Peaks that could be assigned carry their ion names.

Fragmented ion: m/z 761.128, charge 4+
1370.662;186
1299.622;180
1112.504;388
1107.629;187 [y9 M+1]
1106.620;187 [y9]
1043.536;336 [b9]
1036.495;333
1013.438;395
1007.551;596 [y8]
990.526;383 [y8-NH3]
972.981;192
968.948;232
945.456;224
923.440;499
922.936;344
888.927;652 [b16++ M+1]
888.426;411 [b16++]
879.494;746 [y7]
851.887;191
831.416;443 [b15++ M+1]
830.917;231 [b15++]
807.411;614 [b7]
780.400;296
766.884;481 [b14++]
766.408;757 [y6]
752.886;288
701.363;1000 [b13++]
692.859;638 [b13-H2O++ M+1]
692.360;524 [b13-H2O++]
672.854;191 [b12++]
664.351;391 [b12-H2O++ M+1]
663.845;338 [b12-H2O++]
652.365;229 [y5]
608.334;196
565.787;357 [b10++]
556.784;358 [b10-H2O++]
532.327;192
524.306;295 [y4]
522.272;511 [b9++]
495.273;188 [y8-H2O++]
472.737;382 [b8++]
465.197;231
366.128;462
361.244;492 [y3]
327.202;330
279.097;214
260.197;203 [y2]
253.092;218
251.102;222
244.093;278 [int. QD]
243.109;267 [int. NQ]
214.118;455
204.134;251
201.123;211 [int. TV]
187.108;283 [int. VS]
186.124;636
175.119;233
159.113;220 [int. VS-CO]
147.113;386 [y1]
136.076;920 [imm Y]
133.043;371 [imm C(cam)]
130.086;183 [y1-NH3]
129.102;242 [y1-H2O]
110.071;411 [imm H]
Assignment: RPTVESHHVSITGMQDC(+57.02)VQLNQYTLK 99%
Chemical formula: C129H209N39O42S2
Share of listed intensity explained: 68%
Cleavages seen: 18 of 25
Precursor neutral mass: 3040.483 Da

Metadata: Source organism: Homo sapiens. Sample details: clinical group: histologically normal; time: adult; material: frontal cortex; extract: basic reversed-phase peptide fractionation; method: basic reversed-phase fractionation, LTQ Orbitrap Elite; fraction: 13. The protease used was trypsin. The peptide ions were fragmented by HCD.